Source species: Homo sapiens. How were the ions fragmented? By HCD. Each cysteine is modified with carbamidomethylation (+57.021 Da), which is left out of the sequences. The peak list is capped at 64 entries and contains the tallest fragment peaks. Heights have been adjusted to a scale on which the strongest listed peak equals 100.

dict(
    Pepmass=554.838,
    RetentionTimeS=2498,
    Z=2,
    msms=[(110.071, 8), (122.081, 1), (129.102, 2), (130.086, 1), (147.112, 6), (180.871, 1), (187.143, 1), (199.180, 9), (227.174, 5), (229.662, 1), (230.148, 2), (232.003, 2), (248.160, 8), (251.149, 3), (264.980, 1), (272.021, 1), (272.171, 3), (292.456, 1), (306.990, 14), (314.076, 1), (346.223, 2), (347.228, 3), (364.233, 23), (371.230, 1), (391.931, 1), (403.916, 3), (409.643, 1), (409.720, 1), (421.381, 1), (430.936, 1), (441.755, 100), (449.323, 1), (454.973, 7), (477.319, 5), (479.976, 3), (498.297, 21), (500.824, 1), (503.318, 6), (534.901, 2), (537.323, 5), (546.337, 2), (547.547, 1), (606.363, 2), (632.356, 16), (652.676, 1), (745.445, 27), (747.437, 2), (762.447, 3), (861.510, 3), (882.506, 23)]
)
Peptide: ILHLEGVVTK
Certainty: 98%
PTMs: none | Calculated mass: 1107.6652 Da | Share of listed intensity explained: 82% | Bond coverage: 8 of 9 | Neutral mass: 1107.661 Da | Stretches of unproven order: G6-V7
Assignments: y1+ +K = 147.112 | y2+ +T = 248.160 | y3+ +V = 347.228 | y5+ +GV = 503.318 | y6+ +E = 632.356 | y7+ +L = 745.445 | y8+ +H = 882.506 | y8++ = 441.755 | y9++ +L = 498.297 | b2+ +IL = 227.174 | b3+ +H = 364.233 | b4+ +L = 477.319 | b5+ +E = 606.363 | b7+ +GV = 762.447 | b8+ +V = 861.510 | y1-H2O+ = 129.102 | y1-NH3+ = 130.086 | y2-H2O+ = 230.148 | b3-H2O+ = 346.223 | a2+ = 199.180 | a4+ = 449.323 | LH internal = 251.149 | immonium H = 110.071